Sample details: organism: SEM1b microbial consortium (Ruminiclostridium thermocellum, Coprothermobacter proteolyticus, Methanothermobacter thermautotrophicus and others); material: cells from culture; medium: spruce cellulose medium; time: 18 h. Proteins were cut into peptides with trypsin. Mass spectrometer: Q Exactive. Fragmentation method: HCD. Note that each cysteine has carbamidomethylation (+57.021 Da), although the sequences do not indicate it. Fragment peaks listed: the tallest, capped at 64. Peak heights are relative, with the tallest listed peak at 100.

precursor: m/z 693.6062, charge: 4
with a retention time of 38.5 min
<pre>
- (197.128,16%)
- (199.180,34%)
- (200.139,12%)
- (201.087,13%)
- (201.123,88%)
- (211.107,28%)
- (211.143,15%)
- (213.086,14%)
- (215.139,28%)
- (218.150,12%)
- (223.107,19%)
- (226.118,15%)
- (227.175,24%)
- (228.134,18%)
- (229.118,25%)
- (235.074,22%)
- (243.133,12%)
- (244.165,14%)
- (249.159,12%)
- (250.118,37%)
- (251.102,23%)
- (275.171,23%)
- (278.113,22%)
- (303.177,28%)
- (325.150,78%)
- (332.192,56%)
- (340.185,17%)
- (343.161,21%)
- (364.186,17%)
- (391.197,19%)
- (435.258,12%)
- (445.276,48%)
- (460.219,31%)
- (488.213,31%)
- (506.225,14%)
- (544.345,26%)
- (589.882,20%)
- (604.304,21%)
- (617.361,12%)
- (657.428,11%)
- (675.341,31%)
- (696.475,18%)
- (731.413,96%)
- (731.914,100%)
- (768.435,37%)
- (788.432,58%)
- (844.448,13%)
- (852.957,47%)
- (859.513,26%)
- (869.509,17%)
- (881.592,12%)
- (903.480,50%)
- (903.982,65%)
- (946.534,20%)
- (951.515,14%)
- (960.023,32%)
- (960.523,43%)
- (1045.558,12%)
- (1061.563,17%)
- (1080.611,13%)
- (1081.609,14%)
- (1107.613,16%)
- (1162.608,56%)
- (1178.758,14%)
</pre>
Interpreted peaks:
* 218.150 = y2 +AK
* 275.171 = y3 +G
* 332.192 = y4 +G
* 445.276 = y5 +L
* 544.345 = y6 +V
* 657.428 = y7 +L
* 1080.611 = y10 +PYY
* 731.413 = y13++ +PQR
* 788.432 = y14++ +N
* 852.957 = y15++ +E
* 903.480 = y16++ +T
* 960.023 = y17++ +L
* 229.118 = b2 +EV
* 343.161 = b3 +N
* 506.225 = b4 +Y
* 200.139 = y2-H2O
* 844.448 = y15-NH3++
* 951.515 = y17-NH3++
* 211.107 = b2-H2O
* 325.150 = b3-H2O
* 488.213 = b4-H2O
* 201.123 = a2
* 197.128 = int LT-H2O
* 215.139 = int LT
* 226.118 = int PQ
* 228.134 = int LGG
* 235.074 = int SM[+15.9949]
* 250.118 = int NY-CO
* 278.113 = int NY
* 364.186 = int YLS
* 391.197 = int NYL
* 731.914 = y13++ 13C
* 903.982 = y16++ 13C
* 960.523 = y17++ 13C
* 1081.609 = y10 13C
Likeliest peptide: EVNYLSM[+15.9949]LTENPQRPYYLVLGGAK, firm
Modifications: oxidation on M7
Molecular formula: C125H195N31O38S
Monoisotopic mass: 2770.4000 Da
Error: -1.6 ppm
Share of listed intensity explained: 67%
Backbone bonds with an ion: 15 of 23
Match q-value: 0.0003
Protein match: Phosphoglycerate kinase (pgk, B5Y8I0)
Location: 175-198